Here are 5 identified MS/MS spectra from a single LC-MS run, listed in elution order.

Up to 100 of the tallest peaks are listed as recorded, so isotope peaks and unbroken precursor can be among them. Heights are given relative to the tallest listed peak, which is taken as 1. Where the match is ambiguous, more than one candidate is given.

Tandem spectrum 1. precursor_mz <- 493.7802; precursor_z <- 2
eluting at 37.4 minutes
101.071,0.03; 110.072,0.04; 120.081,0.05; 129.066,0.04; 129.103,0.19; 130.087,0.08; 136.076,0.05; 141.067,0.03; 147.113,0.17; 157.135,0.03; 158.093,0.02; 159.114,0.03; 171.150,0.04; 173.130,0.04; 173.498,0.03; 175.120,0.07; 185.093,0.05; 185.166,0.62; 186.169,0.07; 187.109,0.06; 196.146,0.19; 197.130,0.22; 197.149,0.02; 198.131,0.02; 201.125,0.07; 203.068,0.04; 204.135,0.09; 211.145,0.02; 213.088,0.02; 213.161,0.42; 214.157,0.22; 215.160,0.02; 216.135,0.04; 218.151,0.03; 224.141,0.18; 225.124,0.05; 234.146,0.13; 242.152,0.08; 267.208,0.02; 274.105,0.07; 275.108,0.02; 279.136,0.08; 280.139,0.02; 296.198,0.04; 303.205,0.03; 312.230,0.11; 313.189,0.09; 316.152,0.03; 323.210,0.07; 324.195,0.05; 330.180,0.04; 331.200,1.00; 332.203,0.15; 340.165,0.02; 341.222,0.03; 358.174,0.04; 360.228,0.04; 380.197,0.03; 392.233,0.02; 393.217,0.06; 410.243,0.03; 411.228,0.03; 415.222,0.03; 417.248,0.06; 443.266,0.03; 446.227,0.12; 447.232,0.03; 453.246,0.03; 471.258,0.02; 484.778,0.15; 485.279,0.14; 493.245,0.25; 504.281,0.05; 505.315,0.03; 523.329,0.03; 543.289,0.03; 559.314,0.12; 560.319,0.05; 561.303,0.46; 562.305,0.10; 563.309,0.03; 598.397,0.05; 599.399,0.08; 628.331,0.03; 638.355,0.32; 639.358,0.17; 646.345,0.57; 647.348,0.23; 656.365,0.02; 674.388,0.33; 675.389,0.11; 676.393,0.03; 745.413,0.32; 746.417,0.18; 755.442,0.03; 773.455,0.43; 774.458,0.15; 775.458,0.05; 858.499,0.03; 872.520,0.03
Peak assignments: 331.200 y3; 646.345 y6; 745.413 y7; 638.355 b6-H2O; 647.348 y6 13C; 214.157 a2; 129.103 y1-H2O; 746.417 y7 13C; 224.141 b2-H2O; 639.358 b6-H2O 13C; 147.113 y1; 332.203 y3 13C; 484.778 p-H2O²⁺; 485.279 p-H2O²⁺ 13C; 234.146 y2; 446.227 y4; 559.314 y5; 313.189 y3-H2O; 242.152 b2; 130.087 y1-NH3; 201.125 int(SL); 323.210 b3-H2O; 187.109 int(VS); 185.093 int(PS); 560.319 y5 13C; 225.124 b2-NH3; 324.195 b3-NH3; 216.135 y2-H2O; 173.130 int(SL-CO); 316.152 int(SLD); 101.071 a1; 410.243 b4-H2O; 411.228 b4-NH3; 341.222 b3; 447.232 y4 13C; 523.329 b5-H2O; 159.114 int(VS-CO); 415.222 int(VSLD); 858.499 y8; 628.331 y6-H2O; 656.365 b6; 213.088 int(DP); 215.160 a2 13C
Putative IDs:
- QLVSLDPSK	0.99
Mods: none
Bond coverage: 8 of 8
Neutral mass: 985.546 Da
Residues the ladder does not order: none
Probably mixed in: LVVLGSGGVGK (2+, m/z 493.31): 204.135 y2; 213.161 b2; 303.205 y3; 312.230 b3; 360.228 y4; 417.248 y5; 504.281 y6; 561.303 y7; 674.388 y8; 773.455 y9; 872.520 y10

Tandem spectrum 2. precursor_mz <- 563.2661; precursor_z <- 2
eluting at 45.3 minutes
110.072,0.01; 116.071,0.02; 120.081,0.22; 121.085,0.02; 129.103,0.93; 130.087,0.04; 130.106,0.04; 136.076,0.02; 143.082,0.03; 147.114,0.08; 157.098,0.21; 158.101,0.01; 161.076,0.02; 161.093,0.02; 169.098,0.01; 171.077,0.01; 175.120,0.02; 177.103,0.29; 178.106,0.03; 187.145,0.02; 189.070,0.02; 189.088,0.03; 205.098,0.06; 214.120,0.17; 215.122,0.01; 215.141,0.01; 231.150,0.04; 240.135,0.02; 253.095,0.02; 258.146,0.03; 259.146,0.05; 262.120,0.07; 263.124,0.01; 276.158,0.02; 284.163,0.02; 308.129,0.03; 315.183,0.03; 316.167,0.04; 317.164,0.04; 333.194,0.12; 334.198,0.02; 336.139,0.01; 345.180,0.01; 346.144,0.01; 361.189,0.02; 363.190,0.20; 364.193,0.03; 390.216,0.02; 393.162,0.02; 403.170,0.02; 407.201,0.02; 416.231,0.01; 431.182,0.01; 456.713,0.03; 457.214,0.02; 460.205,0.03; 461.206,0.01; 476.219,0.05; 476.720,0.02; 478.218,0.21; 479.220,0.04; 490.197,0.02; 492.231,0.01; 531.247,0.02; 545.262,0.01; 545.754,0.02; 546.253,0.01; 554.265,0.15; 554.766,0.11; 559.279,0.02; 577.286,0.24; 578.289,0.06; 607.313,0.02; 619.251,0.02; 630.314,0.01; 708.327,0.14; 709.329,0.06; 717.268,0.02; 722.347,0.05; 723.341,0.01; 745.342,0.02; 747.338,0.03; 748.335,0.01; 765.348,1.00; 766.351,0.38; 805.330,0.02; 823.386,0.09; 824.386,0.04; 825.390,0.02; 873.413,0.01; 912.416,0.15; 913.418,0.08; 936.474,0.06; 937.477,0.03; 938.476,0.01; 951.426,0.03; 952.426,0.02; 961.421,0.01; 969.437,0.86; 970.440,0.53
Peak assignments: 765.348 y7; 129.103 a2; 969.437 y9; 970.440 y9 13C; 766.351 y7 13C; 177.103 int(GF-CO); 577.286 y5; 120.081 F immonium; 157.098 b2; 478.218 y4; 363.190 y3; 214.120 b3; 554.265 p-H2O²⁺; 912.416 y8; 708.327 y6; 333.194 a4; 554.766 p-H2O²⁺ 13C; 913.418 y8 13C; 147.114 y1; 262.120 int(GFG); 709.329 y6 13C; 578.289 y5 13C; 205.098 int(GF); 476.219 y9-H2O²⁺; 130.106 a2 13C; 130.087 y1-NH3; 479.220 y4 13C; 747.338 y7-H2O; 951.426 y9-H2O; 364.193 y3 13C; 178.106 int(GF-CO) 13C; 456.713 y8²⁺; 460.205 y4-H2O; 258.146 y2-H2O; 476.720 y9-H2O²⁺ 13C; 531.247 b6-H2O; 457.214 y8²⁺ 13C; 952.426 y9-H2O 13C; 276.158 y2; 403.170 int(GMVD); 334.198 a4 13C; 393.162 int(GFGM); 559.279 y5-H2O; 745.342 b8-H2O; 121.085 F immonium 13C; 161.076 int(GM-CO); 361.189 b4; 189.070 int(GM); 630.314 b7-H2O; 215.122 b3 13C; 748.335 y7-H2O 13C; 345.180 y3-H2O; 158.101 b2 13C; 263.124 int(GFG) 13C; 461.206 y4-H2O 13C; 346.144 int(MVD); 336.139 int(FGM); 431.182 int(VDSE); 961.421 b10-H2O
Putative IDs:
- GVGFGMVDSEK	0.99
Mods: none
Bond coverage: 9 of 10
Organism: Sus scrofa
Neutral mass: 1124.518 Da
Residues the ladder does not order: G1-V2

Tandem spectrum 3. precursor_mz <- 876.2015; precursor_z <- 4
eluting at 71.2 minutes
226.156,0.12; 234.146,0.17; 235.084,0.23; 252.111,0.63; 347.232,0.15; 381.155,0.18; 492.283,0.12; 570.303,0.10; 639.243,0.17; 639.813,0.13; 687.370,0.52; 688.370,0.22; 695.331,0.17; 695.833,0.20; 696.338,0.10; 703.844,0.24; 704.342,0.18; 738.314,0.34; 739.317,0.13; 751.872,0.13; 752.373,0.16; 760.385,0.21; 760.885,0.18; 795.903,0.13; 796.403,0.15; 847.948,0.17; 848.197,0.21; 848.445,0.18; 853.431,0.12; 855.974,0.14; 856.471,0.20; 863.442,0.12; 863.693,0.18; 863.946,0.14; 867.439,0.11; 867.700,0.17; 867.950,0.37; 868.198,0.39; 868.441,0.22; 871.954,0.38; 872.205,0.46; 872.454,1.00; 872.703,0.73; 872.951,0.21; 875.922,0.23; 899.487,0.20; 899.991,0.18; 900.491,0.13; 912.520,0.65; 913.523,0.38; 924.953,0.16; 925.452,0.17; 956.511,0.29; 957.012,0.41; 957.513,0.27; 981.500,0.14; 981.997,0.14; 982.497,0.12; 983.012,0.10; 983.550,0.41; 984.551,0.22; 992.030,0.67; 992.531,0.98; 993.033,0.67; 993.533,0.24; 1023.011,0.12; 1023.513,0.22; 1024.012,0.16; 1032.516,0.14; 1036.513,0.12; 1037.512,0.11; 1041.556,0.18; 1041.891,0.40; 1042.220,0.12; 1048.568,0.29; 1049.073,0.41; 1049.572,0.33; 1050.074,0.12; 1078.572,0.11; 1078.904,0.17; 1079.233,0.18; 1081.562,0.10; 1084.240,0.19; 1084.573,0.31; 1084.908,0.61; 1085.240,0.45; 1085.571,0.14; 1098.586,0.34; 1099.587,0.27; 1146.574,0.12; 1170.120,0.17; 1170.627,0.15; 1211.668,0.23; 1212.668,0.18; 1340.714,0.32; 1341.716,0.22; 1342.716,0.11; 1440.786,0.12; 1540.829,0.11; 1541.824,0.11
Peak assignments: 872.454 p-NH3⁴⁺ 13C2; 992.531 y19²⁺ 13C; 872.703 p-NH3⁴⁺ 13C3; 993.033 y19²⁺ 13C2; 992.030 y19²⁺; 912.520 y8; 252.111 b2; 1084.908 y30³⁺ 13C2; 687.370 y6; 872.205 p-NH3⁴⁺ 13C; 1085.240 y30³⁺ 13C3; 983.550 y9; 957.012 y18²⁺ 13C; 1049.073 y20²⁺ 13C; 871.954 p-NH3⁴⁺; 913.523 y8 13C; 1098.586 y10; 738.314 b6; 1049.572 y20²⁺ 13C2; 1340.714 y12; 1084.573 y30³⁺ 13C; 956.511 y18²⁺; 1048.568 y20²⁺; 957.513 y18²⁺ 13C2; 1099.587 y10 13C; 703.844 b12²⁺; 993.533 y19²⁺ 13C3; 1211.668 y11; 235.084 b2-NH3; 1341.716 y12 13C; 1023.513 b19-NH3²⁺; 984.551 y9 13C; 688.370 y6 13C; 760.385 b13²⁺; 695.833 b12-NH3²⁺ 13C; 856.471 y16²⁺ 13C; 899.487 y17²⁺; 1084.240 y30³⁺; 899.991 y17²⁺ 13C; 381.155 b3; 760.885 b13²⁺ 13C; 704.342 b12²⁺ 13C; 1212.668 y11 13C; 925.452 b17²⁺ 13C; 639.243 b5; 234.146 y2; 695.331 b12-NH3²⁺; 1024.012 b19-NH3²⁺ 13C; 752.373 b13-NH3²⁺ 13C; 924.953 b17²⁺; 347.232 y3; 796.403 b14²⁺ 13C; 855.974 y16²⁺; 981.500 b18²⁺; 981.997 b18²⁺ 13C; 739.317 b6 13C; 795.903 b14²⁺; 751.872 b13-NH3²⁺; 639.813 b11²⁺; 900.491 y17²⁺ 13C2; 492.283 y9²⁺; 1023.011 b19-H2O²⁺; 1036.513 b9; 1146.574 b10-H2O; 982.497 b18²⁺ 13C2; 1050.074 y20²⁺ 13C3; 226.156 int(PK); 1541.824 y14 13C; 1342.716 y12 13C2; 1037.512 b9 13C; 1540.829 y14; 696.338 b12-NH3²⁺ 13C2; 1081.562 b20²⁺
Putative IDs:
- NHEEEVKGLQNQIANSGLTVELDAPKPQDLSK	0.99
Mods: none
Bond coverage: 21 of 31
Organism: Sus scrofa
Neutral mass: 3500.777 Da
Residues the ladder does not order: N1-H2, K7-L9, Q10-N11, T19-V20, P25-K26, P27-D29, S31-K32

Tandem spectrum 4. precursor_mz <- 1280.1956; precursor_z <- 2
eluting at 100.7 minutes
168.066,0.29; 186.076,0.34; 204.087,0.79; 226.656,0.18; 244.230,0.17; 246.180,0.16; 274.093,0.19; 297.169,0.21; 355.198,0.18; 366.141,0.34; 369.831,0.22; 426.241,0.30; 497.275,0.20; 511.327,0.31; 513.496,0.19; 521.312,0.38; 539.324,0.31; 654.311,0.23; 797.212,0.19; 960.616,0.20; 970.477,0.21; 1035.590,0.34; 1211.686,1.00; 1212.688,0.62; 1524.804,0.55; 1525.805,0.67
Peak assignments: 1211.686 y11; 1525.805 y14 13C; 1212.688 y11 13C; 1524.804 y14; 521.312 b6-H2O; 1035.590 b11; 539.324 b6; 511.327 a6; 426.241 b5; 497.275 int(PTAQV); 355.198 b4; 246.180 y2
Putative IDs:
- APSVALPTAQVPTDPGHFSVLLDVK	0.90
Mods: none
Bond coverage: 6 of 24
Neutral mass: 2558.377 Da
Residues the ladder does not order: A1-V4, P7-V11, P12-D14, P15-D23, V24-K25

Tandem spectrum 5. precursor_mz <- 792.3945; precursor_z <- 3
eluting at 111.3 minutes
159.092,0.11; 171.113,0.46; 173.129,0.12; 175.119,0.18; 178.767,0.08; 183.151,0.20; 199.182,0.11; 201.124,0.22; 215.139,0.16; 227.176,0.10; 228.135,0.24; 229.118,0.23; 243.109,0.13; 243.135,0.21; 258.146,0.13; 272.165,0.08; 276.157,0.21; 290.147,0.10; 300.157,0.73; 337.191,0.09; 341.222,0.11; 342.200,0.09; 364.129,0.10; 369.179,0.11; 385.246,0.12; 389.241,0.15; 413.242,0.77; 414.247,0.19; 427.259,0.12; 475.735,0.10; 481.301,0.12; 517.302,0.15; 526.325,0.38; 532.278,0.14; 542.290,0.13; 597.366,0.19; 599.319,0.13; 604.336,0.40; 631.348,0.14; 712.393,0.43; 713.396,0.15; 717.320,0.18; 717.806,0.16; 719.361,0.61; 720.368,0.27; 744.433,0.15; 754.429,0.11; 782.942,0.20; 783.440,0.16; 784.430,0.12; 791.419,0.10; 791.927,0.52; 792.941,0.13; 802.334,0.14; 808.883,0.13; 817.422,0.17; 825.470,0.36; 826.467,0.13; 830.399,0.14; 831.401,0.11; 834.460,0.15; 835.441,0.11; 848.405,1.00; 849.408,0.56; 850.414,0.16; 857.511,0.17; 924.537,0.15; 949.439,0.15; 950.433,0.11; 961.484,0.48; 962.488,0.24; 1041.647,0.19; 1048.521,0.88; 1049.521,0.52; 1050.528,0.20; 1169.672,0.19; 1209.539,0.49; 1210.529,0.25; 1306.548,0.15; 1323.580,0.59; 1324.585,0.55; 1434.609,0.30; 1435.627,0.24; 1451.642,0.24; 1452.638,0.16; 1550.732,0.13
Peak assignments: 848.405 y7; 1048.521 y9; 413.242 b4; 300.157 b3; 719.361 y6; 1323.580 y11; 849.408 y7 13C; 1324.585 y11 13C; 1049.521 y9 13C; 1209.539 y10; 961.484 y8; 171.113 b2; 712.393 b7; 604.336 y5; 526.325 b5; 825.470 b8; 1434.609 y12-NH3; 720.368 y6 13C; 962.488 y8 13C; 1451.642 y12; 228.135 int(VQ); 229.118 int(VE); 201.124 int(SL); 243.135 int(EL); 276.157 y2; 1050.528 y9 13C2; 597.366 b6; 414.247 b4 13C; 717.320 y12-H2O²⁺; 850.414 y7 13C2; 717.806 y12-NH3²⁺; 215.139 int(EL-CO); 1452.638 y12 13C; 713.396 b7 13C; 517.302 y4; 924.537 b9; 389.241 y3; 1306.548 y11-NH3; 830.399 y7-H2O; 258.146 y2-H2O; 243.109 int(QN); 826.467 b8 13C; 173.129 int(SL-CO); 427.259 int(ELLA); 385.246 a4; 831.401 y7-H2O 13C; 199.182 int(LL-CO); 341.222 int(IVQ); 227.176 int(LL); 272.165 a3
Putative IDs:
- AVELLADIVQNC[+58.0055]SLEDSQIEK	0.99
Mods: carboxymethylation on C12
Bond coverage: 18 of 20
Organism: Sus scrofa
Neutral mass: 2374.162 Da
Residues the ladder does not order: A1-V2, E20-K21

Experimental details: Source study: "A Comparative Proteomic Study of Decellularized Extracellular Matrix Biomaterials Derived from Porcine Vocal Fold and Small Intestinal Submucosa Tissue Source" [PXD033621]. Biological source: Sus scrofa. The digest was prepared with trypsin. Tandem mass spectra were obtained on Orbitrap Fusion.